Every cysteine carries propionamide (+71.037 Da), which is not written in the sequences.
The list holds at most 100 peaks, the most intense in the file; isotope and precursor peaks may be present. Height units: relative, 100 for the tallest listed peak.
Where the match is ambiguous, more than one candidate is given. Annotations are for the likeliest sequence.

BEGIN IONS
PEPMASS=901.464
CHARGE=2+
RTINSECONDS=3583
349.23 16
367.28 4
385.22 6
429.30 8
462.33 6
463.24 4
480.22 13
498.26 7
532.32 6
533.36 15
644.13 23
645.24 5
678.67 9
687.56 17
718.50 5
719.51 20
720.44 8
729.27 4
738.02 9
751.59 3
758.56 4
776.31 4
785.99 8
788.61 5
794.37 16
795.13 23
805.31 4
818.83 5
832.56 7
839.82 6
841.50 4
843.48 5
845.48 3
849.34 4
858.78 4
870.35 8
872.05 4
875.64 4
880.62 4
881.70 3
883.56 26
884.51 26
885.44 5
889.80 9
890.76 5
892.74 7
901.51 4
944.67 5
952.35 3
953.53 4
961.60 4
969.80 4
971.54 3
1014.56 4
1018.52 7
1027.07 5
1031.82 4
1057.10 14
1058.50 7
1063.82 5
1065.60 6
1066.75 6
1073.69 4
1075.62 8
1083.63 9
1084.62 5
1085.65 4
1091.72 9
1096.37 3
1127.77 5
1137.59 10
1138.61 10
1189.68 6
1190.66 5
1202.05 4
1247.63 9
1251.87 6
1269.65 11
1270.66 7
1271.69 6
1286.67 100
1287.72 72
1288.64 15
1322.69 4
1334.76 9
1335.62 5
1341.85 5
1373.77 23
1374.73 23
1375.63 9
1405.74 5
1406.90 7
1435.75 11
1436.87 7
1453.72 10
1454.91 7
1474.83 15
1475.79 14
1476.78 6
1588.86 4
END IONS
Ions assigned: 349.23 is y3+, 429.30 is b4+, 462.33 is y4+, 498.26 is b5-H2O+, 533.36 is y5+, 644.13 is y12++, 687.56 is y13++, 719.51 is y6+, 720.44 is y6+ 13C, 738.02 is y14++, 794.37 is y15++, 832.56 is y7+, 841.50 is b9+, 953.53 is b10-NH3+, 961.60 is y8+, 1018.52 is y9+, 1058.50 is y10-NH3+, 1065.60 is b11-H2O+, 1075.62 is y10+, 1083.63 is b11+, 1084.62 is b11+ 13C, 1189.68 is y11+, 1190.66 is y11+ 13C, 1269.65 is b12+, 1270.66 is b12+ 13C, 1286.67 is y12+, 1287.72 is y12+ 13C, 1322.69 is b13-H2O+, 1373.77 is y13+, 1374.73 is y13+ 13C, 1435.75 is b14-H2O+, 1453.72 is b14+, 1454.91 is b14+ 13C, 1474.83 is y14+, 1475.79 is y14+ 13C
ID: ITITSPNGGEIWAISDK
Probability: 0.90
Mods: none | Intensity explained: 54% | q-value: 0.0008 | Precursor neutral mass: 1800.913 Da

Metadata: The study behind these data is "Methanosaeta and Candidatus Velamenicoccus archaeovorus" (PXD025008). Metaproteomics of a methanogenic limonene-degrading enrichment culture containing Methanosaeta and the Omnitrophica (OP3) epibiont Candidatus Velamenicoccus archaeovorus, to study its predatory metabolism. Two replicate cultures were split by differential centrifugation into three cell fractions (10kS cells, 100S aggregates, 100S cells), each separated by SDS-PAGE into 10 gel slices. Sample conditions: run type: fraction series; organism: Methanosaeta and Candidatus Velamenicoccus archaeovorus (enrichment culture); material: cells; medium: methanogenic medium with limonene as carbon source; fraction: gel slice 01. Proteins were digested with trypsin. The instrument was LTQ Orbitrap Velos, and the fragmentation method was CID. Fragment m/z values are accurate only to about 0.5.